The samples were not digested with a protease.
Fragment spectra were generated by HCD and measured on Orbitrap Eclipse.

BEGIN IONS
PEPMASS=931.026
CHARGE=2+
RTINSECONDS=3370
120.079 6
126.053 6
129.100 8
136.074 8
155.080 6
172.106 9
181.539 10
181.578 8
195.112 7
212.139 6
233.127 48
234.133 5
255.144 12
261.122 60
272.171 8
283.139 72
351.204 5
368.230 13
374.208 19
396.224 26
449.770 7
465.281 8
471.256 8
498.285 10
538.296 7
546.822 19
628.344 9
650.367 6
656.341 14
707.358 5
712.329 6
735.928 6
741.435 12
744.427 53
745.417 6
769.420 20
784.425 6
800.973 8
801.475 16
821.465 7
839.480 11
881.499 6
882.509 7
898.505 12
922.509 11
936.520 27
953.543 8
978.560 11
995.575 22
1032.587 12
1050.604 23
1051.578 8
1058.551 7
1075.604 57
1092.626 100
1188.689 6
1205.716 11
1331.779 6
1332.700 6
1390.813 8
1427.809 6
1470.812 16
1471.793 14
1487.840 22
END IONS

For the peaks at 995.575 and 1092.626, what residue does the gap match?
Gap 97.051: proline (P), residue mass 97.053.

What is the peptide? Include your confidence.
PYLPGQLPPPPLYRPR
Match probability: 0.99
Other possibilities: -

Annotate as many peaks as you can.
mz,ion
1092.63,y9
283.14,internal PGQ
261.12,b2
1075.60,y9-NH3
744.43,y13^2
233.13,a2
396.22,internal LPGQ
995.58,y8
1487.84,y13
769.42,b7
546.82,y9^2
374.21,b3
1470.81,y13-NH3
801.48,y6
656.34,b6
255.14,y2-NH3
922.51,precursor-NH3^2
978.56,y8-NH3
1205.72,y10
498.29,y8^2
628.34,a6
136.07,imm(Y)
800.97,y14^2
272.17,y2
471.26,b4
1390.81,y12
195.11,internal PP
882.51,y15^2
538.30,y9-NH3^2
1188.69,y10-NH3
881.50,y7-NH3
155.08,internal PG
735.93,y13-NH3^2
234.13,a2 iso1

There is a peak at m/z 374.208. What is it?
The ion at m/z 374.208 is b3, corresponding to the first 3 residues (PYL), charge 1+.